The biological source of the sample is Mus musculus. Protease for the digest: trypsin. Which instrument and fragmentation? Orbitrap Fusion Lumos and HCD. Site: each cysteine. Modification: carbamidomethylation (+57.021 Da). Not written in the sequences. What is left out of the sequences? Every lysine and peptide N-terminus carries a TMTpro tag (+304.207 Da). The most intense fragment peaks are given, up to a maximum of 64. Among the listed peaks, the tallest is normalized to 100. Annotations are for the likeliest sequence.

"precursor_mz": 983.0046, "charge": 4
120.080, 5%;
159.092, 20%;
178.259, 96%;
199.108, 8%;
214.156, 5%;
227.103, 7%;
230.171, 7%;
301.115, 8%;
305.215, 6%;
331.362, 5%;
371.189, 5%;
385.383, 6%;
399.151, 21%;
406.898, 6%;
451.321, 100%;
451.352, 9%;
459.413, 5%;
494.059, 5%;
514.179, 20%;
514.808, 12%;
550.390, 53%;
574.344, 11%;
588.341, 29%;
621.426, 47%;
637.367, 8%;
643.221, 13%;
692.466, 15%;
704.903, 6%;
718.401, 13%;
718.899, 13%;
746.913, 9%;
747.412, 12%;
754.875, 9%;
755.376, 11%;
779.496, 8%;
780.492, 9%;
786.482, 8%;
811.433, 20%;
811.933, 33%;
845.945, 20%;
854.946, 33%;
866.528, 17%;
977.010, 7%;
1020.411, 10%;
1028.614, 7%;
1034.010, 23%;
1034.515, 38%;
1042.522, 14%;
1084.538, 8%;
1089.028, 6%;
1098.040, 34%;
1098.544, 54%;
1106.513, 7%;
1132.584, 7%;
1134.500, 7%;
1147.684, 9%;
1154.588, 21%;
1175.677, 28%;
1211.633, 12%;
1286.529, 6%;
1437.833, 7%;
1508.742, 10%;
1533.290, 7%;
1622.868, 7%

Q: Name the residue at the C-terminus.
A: Lysine, symbol K.

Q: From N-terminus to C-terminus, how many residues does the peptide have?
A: Length: 30 residues.

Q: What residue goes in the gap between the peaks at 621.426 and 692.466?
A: Gap: 71.040 | Match: alanine (A) | Residue mass: 71.037

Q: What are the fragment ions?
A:
* 451.321 = y1 +K
* 550.390 = y2 +V
* 621.426 = y3 +A
* 692.466 = y4 +A
* 779.496 = y5 +S
* 866.528 = y6 +S
* 1508.742 = y12
* 754.875 = y12^2
* 786.482 = b4
* 1028.614 = b6 +EL
* 514.808 = b6^2
* 1175.677 = b7 +F
* 588.341 = b7^2
* 718.401 = b9^2 +PY
* 746.913 = b10^2 +G
* 811.433 = b11^2 +E
* 854.946 = b12^2 +S
* 1034.010 = b15^2 +WGD
* 1098.040 = b16^2 +Q
* 1154.588 = b17^2 +L
* 845.945 = b12-18^2
* 1089.028 = b16-18^2
* 1147.684 = a7
* 199.108 = int. PE-28
* 227.103 = int. PE
* 301.115 = int. GDQ
* 399.151 = int. PEGD
* 514.179 = int. PEGDD
* 643.221 = int. PEGDDE
* 120.080 = immonium F
* 159.092 = immonium W
* 305.215 = intact tag
* 718.899 = b9^2 isotope
* 747.412 = b10^2 isotope
* 755.376 = y12^2 isotope
* 811.933 = b11^2 isotope
* 1034.515 = b15^2 isotope
* 1098.544 = b16^2 isotope

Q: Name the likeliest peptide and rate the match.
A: LRPDELFPYGESWGDQLLPEGDDESSAAVK
Estimated confidence: almost certain

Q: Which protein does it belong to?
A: Nidogen-2 (Nid2, O88322), residues 31 to 60; number of other genes with the same peptide: 1.

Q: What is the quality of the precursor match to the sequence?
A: From the calculated m/z, 982.9989, an error of +5.8 ppm follows.

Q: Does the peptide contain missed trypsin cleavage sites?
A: Missed cleavages: none.

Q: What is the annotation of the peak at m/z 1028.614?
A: m/z: 1028.614 | Ion: b6 | Description: the first 6 residues (LRPDEL), charge 1+